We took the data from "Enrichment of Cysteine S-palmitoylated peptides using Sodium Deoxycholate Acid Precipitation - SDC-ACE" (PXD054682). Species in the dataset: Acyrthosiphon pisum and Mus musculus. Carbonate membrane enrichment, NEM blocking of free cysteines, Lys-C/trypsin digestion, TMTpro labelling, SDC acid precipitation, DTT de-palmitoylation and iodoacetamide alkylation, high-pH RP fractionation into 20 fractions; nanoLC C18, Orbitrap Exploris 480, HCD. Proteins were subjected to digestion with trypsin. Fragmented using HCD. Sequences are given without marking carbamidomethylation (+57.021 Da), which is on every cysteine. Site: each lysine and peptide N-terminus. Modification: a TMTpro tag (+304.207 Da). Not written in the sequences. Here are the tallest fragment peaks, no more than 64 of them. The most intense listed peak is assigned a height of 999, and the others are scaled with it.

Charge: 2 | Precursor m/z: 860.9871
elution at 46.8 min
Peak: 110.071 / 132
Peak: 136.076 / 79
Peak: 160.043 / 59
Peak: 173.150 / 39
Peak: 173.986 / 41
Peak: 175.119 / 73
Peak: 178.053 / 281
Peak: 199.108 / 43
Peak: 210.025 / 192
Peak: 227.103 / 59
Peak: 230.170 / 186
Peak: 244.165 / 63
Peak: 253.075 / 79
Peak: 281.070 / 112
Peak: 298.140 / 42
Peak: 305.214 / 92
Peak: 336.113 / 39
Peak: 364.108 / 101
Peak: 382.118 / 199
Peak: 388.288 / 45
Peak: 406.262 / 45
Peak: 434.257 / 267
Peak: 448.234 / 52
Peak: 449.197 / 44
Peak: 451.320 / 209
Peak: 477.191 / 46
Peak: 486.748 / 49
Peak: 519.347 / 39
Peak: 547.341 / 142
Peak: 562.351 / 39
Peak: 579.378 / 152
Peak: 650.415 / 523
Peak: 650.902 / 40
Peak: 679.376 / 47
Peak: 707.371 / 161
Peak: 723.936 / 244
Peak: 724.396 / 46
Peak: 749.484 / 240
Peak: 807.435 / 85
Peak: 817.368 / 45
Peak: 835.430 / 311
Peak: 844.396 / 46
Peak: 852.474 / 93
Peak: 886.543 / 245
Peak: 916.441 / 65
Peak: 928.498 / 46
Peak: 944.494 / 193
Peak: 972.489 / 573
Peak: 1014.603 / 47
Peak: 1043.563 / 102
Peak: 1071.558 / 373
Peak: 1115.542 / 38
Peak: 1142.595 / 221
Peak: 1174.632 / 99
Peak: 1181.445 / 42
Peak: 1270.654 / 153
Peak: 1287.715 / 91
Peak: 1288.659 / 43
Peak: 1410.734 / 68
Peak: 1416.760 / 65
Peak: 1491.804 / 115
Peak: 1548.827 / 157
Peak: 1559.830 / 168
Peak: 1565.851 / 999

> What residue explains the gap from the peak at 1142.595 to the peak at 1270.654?
The observed gap, 128.059, agrees with the residue mass of glutamine (Q), 128.059.

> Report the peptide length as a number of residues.
9 residues.

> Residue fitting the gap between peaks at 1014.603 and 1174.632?
Subtraction gives 160.029, which matches the residue mass of cysteine (C) with carbamidomethylation (160.031).

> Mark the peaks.
110.071 -> immonium H | 305.214 -> tag ion | 406.262 -> a(1) | 434.257 -> b(1) | 451.320 -> y(1) | 486.748 -> b(5)^2+ | 519.347 -> a(2) | 547.341 -> b(2) | 562.351 -> y(2)-17 | 579.378 -> y(2) | 650.415 -> y(3) | 679.376 -> a(3) | 707.371 -> b(3) | 749.484 -> y(4) | 807.435 -> a(4) | 835.430 -> b(4) | 852.474 -> precursor-17^2+ | 886.543 -> y(5) | 944.494 -> a(5) | 972.489 -> b(5) | 1014.603 -> y(6) | 1043.563 -> a(6) | 1071.558 -> b(6) | 1142.595 -> b(7) | 1174.632 -> y(7) | 1270.654 -> b(8) | 1287.715 -> y(8)

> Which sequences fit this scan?
1. EICQHVAQK	99%

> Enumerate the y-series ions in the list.
y1, y2, y3, y4, y5, y6, y7 and y8.

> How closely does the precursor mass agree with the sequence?
The m/z should be 860.9866 in theory, so the error is +0.5 ppm.